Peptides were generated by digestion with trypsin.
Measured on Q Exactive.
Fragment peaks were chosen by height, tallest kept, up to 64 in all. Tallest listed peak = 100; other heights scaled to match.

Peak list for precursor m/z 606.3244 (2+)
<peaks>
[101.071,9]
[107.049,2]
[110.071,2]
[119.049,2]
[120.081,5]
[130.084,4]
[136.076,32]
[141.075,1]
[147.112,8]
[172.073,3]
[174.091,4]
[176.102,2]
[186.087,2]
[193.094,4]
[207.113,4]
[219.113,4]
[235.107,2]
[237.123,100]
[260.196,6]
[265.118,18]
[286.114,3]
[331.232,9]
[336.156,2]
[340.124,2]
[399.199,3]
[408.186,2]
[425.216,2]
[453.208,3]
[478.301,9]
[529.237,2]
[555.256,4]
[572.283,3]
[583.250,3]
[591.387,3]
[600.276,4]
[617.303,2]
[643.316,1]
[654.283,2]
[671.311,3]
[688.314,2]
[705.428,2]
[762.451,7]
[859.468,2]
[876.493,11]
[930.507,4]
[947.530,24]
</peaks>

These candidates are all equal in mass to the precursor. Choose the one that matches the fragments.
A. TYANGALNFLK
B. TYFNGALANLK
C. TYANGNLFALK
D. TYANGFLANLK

Answer: C
Matched b and y ions: 8 for A, 6 for B, 11 for C and 9 for D.

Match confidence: 99%
Interpreted peaks: 237.12 a2, 136.08 Y immonium, 947.53 y9, 265.12 b2, 876.49 y8, 478.30 y4, 331.23 y3, 147.11 y1, 762.45 y7, 260.20 y2, 120.08 F immonium, 207.11 int(YA-CO), 130.08 y1-NH3, 219.11 int(FA), 930.51 y9-NH3, 286.11 int(NGN), 591.39 y5, 399.20 int(NGNL), 172.07 int(NG), 336.16 b3, 235.11 int(YA), 186.09 int(AN), 705.43 y6, 859.47 y8-NH3